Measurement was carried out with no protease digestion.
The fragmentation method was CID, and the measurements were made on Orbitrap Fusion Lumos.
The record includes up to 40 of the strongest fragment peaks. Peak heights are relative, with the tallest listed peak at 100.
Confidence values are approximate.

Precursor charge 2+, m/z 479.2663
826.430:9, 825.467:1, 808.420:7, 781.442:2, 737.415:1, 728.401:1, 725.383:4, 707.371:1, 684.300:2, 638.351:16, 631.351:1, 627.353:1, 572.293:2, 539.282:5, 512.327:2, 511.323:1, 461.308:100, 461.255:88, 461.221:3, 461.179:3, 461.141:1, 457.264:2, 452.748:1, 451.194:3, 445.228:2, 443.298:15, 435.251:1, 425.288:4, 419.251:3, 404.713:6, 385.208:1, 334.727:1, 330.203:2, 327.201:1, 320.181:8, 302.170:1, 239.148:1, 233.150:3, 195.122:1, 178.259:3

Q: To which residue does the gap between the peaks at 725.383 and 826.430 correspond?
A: The difference is 101.047, which corresponds to threonine (T), residue mass 101.048.

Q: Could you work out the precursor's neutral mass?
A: 956.518 Da = 2 × (m/z − 1.00728).

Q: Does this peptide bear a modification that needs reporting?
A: No modification to report.

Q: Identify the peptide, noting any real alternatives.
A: NPVDIVSTL
How sure: 99%
Also possible: nothing close

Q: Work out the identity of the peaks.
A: y2 at 233.150, y3-H2O at 302.170, y3 at 320.181, y4 at 419.251, b5 at 539.282, b6 at 638.351, b7-H2O at 707.371, b7 at 725.383, b8-H2O at 808.420, y8-H2O at 825.467, b8 at 826.430